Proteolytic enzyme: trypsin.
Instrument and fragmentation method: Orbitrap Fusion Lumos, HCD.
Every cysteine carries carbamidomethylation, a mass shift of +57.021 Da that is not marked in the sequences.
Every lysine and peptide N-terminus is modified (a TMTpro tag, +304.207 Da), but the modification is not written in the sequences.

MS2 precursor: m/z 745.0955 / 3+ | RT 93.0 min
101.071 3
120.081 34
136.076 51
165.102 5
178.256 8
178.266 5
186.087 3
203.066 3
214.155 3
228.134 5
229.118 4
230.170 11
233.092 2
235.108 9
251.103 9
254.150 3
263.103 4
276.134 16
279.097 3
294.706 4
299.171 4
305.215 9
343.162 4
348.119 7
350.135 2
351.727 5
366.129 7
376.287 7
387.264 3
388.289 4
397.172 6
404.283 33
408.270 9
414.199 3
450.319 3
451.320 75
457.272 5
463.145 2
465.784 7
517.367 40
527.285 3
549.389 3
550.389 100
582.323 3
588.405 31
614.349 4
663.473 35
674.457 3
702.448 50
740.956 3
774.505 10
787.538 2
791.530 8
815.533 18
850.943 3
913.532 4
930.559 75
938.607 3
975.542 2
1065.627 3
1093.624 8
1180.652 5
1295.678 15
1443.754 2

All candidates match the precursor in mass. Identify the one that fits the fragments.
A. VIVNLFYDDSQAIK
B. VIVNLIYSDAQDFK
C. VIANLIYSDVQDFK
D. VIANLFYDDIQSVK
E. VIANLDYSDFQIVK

(E)
Count of matched b and y ions: 3 for A, 3 for B, 6 for C, 7 for D and 14 for E.

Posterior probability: 99%
Peak assignments:
* 451.320 = y(1)+ +K
* 550.389 = y(2)+ +V
* 663.473 = y(3)+ +I
* 791.530 = y(4)+ +Q
* 938.607 = y(5)+ +F
* 404.283 = b(1)+ +V
* 517.367 = b(2)+ +I
* 588.405 = b(3)+ +A
* 702.448 = b(4)+ +N
* 815.533 = b(5)+ +L
* 930.559 = b(6)+ +D
* 1093.624 = b(7)+ +Y
* 1180.652 = b(8)+ +S
* 1295.678 = b(9)+ +D
* 774.505 = y(4)-NH3+
* 913.532 = b(6)-NH3+
* 376.287 = a(1)+
* 674.457 = a(4)+
* 787.538 = a(5)+
* 1065.627 = a(7)+
* 186.087 = internal-AN
* 203.066 = internal-SD
* 228.134 = internal-NL
* 229.118 = internal-LD
* 233.092 = internal-YS-H2O
* 235.108 = internal-DF-CO
* 251.103 = internal-YS
* 263.103 = internal-DF
* 276.134 = internal-FQ
* 279.097 = internal-DY
* 299.171 = internal-IAN
* 343.162 = internal-NLD
* 348.119 = internal-DYS-H2O
* 350.135 = internal-SDF
* 366.129 = internal-DYS
* 414.199 = internal-ANLD
* 101.071 = immonium Q
* 120.081 = immonium F
* 136.076 = immonium Y
* 305.215 = intact tag